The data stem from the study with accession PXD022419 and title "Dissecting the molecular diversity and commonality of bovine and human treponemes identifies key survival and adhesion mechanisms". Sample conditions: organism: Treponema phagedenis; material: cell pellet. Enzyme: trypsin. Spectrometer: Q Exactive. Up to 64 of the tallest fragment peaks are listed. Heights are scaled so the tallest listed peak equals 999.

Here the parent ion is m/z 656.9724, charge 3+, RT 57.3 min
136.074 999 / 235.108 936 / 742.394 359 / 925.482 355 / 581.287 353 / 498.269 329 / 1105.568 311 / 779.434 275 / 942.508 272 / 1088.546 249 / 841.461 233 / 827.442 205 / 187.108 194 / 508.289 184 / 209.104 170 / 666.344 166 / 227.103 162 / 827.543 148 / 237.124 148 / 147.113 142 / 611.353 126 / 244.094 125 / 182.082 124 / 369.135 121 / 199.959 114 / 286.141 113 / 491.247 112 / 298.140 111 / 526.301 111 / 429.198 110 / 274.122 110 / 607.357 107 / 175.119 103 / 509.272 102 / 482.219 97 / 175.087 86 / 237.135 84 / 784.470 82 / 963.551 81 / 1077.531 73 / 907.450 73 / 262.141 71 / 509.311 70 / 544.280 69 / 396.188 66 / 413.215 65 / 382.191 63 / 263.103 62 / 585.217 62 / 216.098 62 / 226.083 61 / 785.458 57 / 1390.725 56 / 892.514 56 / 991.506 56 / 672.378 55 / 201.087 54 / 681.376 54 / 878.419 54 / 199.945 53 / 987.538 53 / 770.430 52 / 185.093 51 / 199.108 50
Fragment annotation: y1 +K = 147.113, y2 +D = 262.141, y4 +HV = 498.269, y5 +I = 611.353, y6 +M = 742.394, y7 +V = 841.461, y8 +T = 942.508, y9 +Y = 1105.568, b2 +DF = 263.103, y8-NH3 = 925.482, y9-NH3 = 1088.546, y9-H2O++ = 544.280, a2 = 235.108, internal EN-CO = 216.098, internal EN-H2O = 226.083, internal HV = 237.135, internal EN = 244.094, internal MIH = 382.191, imm(Y) = 136.074
Proposed peptides:
1. DFQTENEYTVMIHVDK	0.99
Molecular formula: C86H129N21O30S; Explained intensity: 51%; Bond coverage: 9 of 15; Source protein: DUF2259 domain-containing protein (FUT82_07340, A0A0B7GSA4); Protein positions: 130-145; Order not shown by the fragments: D1-F2, Q3-E7, H13-V14
Likely interfering peptide: AHC[Carbamidomethyl]IVPEAEAILDKEFK [z=3] - b2 = 209.104, b3 = 369.135, b4 = 482.219, b5 = 581.287, y5 = 666.344, y6 = 779.434, b8 = 878.419, y7 = 892.514, y8 = 963.551